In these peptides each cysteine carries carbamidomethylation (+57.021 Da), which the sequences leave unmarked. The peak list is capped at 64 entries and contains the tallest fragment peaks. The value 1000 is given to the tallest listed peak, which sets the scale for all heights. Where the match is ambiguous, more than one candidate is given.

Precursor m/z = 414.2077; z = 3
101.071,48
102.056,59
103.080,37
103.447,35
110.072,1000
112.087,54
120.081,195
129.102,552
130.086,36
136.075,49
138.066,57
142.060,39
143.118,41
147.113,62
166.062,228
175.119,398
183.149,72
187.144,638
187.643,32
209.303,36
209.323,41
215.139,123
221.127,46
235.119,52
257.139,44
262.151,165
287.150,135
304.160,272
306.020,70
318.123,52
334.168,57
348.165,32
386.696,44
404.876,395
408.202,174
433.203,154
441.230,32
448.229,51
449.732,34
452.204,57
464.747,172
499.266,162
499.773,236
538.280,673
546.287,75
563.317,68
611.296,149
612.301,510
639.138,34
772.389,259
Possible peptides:
#1 [Formyl]-HFRPELEER | 80%
Precursor neutral mass: 1239.601 Da
Ion assignments: 110.072 Imm-H, 538.280 y8++, 175.119 y1+, 304.160 y2+, 772.389 y6+, 166.062 b1+, 120.081 Imm-F, 408.202 prec-H2O+++, 464.747 y7++, 433.203 y3+, 546.287 y4+, 102.056 Imm-E, 452.204 b3-NH3+, 138.066 a1+, 112.087 Imm-R-NH3, 235.119 b3++, 386.696 y6++, 441.230 a3+, 348.165 b5++

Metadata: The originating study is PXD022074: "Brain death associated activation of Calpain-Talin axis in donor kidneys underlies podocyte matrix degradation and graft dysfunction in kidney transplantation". Sample from Homo sapiens. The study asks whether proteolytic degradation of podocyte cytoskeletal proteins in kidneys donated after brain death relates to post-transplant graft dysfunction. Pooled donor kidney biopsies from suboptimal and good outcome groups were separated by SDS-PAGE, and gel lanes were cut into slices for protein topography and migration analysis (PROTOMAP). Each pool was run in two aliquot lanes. Sample details: run type: fraction series; material: kidney cortex biopsy, pooled; fraction: gel slice 14. The proteins had been digested by trypsin. The experiment used Q Exactive HF as its mass spectrometer.